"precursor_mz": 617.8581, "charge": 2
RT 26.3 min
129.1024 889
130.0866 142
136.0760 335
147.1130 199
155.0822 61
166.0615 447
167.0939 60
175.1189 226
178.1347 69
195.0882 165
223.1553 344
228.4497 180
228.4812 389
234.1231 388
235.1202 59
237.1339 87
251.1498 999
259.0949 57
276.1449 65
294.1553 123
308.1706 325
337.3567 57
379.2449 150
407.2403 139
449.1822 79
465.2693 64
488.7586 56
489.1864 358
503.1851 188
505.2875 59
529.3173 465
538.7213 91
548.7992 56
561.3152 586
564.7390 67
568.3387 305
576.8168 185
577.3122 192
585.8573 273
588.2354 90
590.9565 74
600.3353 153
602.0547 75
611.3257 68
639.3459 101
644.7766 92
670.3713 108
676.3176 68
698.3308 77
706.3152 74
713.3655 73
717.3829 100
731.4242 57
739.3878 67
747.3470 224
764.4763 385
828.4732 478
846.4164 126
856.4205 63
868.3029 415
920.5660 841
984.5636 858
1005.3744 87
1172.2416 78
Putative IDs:
* LHGVPRPLAM[+15.9949]K, 0.99
Monoisotopic mass: 1233.7016 Da | Matched intensity: 53% | Bonds covered: 6 of 10 | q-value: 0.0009 | Neutral mass: 1233.702 Da | Residues the ladder does not order: R6-M10
Explained peaks:
129.1024 889 "y1-H2O"
130.0866 142 "y1-NH3"
136.0760 335 "?"
147.1130 199 "y1"
155.0822 61 "?"
166.0615 447 "?"
167.0939 60 "?"
175.1189 226 "?"
178.1347 69 "?"
195.0882 165 "?"
223.1553 344 "a2"
228.4497 180 "?"
228.4812 389 "?"
234.1231 388 "?"
235.1202 59 "?"
237.1339 87 "?"
251.1498 999 "b2"
259.0949 57 "?"
276.1449 65 "?"
294.1553 123 "internal HGV"
308.1706 325 "b3"
337.3567 57 "?"
379.2449 150 "a4"
407.2403 139 "b4"
449.1822 79 "?"
465.2693 64 "?"
488.7586 56 "?"
489.1864 358 "?"
503.1851 188 "?"
505.2875 59 "?"
529.3173 465 "y10-CH4SO^2"
538.7213 91 "?"
548.7992 56 "?"
561.3152 586 "y10^2"
564.7390 67 "?"
568.3387 305 "?"
576.8168 185 "?"
577.3122 192 "?"
585.8573 273 "precursor-CH4SO^2"
588.2354 90 "?"
590.9565 74 "?"
600.3353 153 "?"
602.0547 75 "?"
611.3257 68 "?"
639.3459 101 "?"
644.7766 92 "?"
670.3713 108 "?"
676.3176 68 "?"
698.3308 77 "?"
706.3152 74 "?"
713.3655 73 "?"
717.3829 100 "?"
731.4242 57 "y6"
739.3878 67 "?"
747.3470 224 "?"
764.4763 385 "y7-CH4SO"
828.4732 478 "y7"
846.4164 126 "?"
856.4205 63 "?"
868.3029 415 "?"
920.5660 841 "y9-CH4SO"
984.5636 858 "y9"
1005.3744 87 "?"
1172.2416 78 "?"

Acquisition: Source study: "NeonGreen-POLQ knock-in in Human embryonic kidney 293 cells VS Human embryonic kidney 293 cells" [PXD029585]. Origin (species): Homo sapiens. Sample details: strain: HEK-293T; material: nuclear extract; extract: mNeonGreen-Trap immunoprecipitation. The peptides come from proteins digested with trypsin. Instrument and fragmentation method: Orbitrap Exploris 480, HCD.